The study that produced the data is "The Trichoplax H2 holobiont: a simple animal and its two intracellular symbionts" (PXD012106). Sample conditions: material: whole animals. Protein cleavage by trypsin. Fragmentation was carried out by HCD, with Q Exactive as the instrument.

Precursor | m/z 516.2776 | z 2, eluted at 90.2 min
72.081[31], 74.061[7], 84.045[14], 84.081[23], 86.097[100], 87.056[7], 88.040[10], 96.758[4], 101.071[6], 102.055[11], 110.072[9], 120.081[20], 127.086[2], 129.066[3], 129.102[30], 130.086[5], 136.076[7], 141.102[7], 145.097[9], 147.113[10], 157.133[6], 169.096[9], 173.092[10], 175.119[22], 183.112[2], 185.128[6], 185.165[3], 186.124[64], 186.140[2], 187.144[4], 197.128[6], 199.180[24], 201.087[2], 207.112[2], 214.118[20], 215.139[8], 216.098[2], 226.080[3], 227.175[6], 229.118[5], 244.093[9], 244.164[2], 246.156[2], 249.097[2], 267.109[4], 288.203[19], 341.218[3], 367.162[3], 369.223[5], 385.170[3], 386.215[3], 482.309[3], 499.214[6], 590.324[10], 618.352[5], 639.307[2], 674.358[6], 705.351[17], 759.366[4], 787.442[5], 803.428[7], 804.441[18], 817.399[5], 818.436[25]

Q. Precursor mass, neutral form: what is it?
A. M = (m/z − 1.00728) × 2 = 1030.541 Da.

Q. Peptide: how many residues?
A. 9 residues in total.

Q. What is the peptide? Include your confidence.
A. NVIDQSSLR 99%

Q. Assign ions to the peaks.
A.
y1: 175.119
y2: 288.203
y5: 590.324
y6: 705.351
y7: 818.436
b2: 214.118
b6-H2O: 639.307
a1: 87.056
a2: 186.124
internal QS: 216.098
internal ID: 229.118
internal DQ: 244.093
V immonium: 72.081
Q-NH3 immonium: 84.045
L/I immonium: 86.097
D immonium: 88.040
Q immonium: 101.071

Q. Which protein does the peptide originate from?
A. ArsA/GET3 Anion-transporting ATPase-like domain-containing protein (TRIADDRAFT_57863, B3S1S0, Trichoplax adhaerens), residues 24 to 32.

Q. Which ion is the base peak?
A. The identity of the m/z 86.097 peak is L/I immonium: the immonium ion of leucine or isoleucine.